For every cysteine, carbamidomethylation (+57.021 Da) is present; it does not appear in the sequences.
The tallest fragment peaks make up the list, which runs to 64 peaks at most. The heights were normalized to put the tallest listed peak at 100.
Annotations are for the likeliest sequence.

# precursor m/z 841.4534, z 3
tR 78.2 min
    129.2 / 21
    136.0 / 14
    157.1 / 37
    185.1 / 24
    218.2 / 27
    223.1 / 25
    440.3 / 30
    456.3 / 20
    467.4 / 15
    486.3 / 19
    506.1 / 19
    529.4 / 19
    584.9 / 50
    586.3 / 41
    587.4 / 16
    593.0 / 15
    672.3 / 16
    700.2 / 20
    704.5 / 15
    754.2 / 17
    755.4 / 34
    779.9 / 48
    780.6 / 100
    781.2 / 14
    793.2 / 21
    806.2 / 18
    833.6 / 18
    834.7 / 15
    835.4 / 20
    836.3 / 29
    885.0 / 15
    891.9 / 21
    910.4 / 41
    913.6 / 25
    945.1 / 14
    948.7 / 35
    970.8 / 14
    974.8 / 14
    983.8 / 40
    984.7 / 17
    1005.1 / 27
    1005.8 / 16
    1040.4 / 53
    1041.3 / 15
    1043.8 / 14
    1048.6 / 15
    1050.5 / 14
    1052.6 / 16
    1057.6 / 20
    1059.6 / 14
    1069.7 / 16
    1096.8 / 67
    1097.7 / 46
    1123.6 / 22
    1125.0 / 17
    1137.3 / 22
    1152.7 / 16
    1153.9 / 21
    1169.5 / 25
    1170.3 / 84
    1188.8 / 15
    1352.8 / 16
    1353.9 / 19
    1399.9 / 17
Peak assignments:
y22+++: 780.6
b21++: 1096.8
b20++: 1040.4
b18++: 910.4
b19++: 983.8
a2: 157.1
b7: 755.4
y2: 218.2
b9: 913.6
b2: 185.1
b11: 1123.6
y1-H2O: 129.2
y9: 1057.6
y9++: 529.4
y7: 833.6
y13: 1399.9
b14: 1352.8
y12++: 672.3
y6: 704.5
y13+++: 467.4
b23++: 1188.8
Sequence: AIPMRADTGPIGGDLSHEFIILAK
Probability correct: 0.99
Calculated monoisotopic mass: 2521.3363 Da; Mass error: +0.8 ppm; Bonds covered: 14 of 23; Source protein: Proline--tRNA ligase (proS, A9W1L5); Organism: Methylorubrum extorquens; Measured neutral mass: 2521.338 Da; Order taken from the database: A1-I2, P3-D7, T8-G9, P10-I11, G13-D14, S16-H17

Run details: Derived from Methylorubrum extorquens PA1. The sample: strain: PA1; material: bacterial cells. Protein digestion was performed with trypsin. Run on Orbitrap Fusion, fragmented with HCD. The fragment scans are low resolution (about ±0.5 m/z).